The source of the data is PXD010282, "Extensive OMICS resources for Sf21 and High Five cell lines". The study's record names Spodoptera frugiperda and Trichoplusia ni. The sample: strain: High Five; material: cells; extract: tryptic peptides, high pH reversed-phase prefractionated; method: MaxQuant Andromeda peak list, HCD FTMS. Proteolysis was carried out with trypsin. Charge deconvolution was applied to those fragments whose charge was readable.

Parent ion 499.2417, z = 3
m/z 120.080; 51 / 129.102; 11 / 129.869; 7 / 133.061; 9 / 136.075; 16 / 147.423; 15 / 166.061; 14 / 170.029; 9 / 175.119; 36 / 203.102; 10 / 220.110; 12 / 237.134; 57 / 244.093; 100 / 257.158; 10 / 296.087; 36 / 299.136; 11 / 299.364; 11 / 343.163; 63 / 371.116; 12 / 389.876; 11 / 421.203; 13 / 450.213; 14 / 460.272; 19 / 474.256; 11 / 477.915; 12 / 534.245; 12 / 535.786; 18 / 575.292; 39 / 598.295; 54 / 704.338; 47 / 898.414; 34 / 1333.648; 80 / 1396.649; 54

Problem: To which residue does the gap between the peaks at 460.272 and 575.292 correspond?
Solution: For a gap of 115.020, the match is aspartate (D), with residue mass 115.027.

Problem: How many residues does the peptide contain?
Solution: 12 residues.

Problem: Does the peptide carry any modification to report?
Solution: Yes, the peptide carries oxidation on M3.

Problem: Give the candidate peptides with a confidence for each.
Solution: VHM[Oxidation]LTGHEDWVR
P(correct): 99%
Alternatives: none in contention

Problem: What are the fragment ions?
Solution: 175.119 [y1] | 237.134 [b2] | 257.158 [y2-NH3] | 421.203 [y6++] | 460.272 [y3] | 575.292 [y4] | 598.295 [b5] | 704.338 [y5] | 898.414 [y7] | 1396.649 [y11]

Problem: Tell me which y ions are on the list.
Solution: y1, y3, y4, y5, y6, y7 and y11.

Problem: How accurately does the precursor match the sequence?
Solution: The error is -0.3 ppm, given a calculated m/z of 499.2419.

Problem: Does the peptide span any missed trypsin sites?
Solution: None.